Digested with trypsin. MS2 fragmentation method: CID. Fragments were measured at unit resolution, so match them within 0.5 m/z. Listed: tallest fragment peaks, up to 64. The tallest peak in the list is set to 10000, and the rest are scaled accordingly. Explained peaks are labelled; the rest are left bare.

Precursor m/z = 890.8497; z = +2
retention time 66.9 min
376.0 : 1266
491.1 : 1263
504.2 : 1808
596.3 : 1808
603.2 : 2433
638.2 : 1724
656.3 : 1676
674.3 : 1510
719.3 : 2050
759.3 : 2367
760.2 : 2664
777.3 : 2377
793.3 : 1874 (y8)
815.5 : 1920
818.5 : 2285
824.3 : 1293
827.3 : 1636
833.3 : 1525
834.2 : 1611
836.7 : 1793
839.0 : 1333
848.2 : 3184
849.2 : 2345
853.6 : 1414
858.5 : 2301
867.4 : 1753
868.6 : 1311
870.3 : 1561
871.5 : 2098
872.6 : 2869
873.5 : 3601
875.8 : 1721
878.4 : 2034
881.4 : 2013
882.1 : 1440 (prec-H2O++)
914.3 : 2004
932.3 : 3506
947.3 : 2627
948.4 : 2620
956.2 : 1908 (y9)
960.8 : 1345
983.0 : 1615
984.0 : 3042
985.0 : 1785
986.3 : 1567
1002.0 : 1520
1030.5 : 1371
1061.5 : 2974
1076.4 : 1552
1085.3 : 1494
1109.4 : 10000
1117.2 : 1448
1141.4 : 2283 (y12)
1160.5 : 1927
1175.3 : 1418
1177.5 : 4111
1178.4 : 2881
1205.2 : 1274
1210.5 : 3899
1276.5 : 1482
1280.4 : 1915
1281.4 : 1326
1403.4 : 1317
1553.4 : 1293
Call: FDFDDGGAYCGGWEGGK - tentative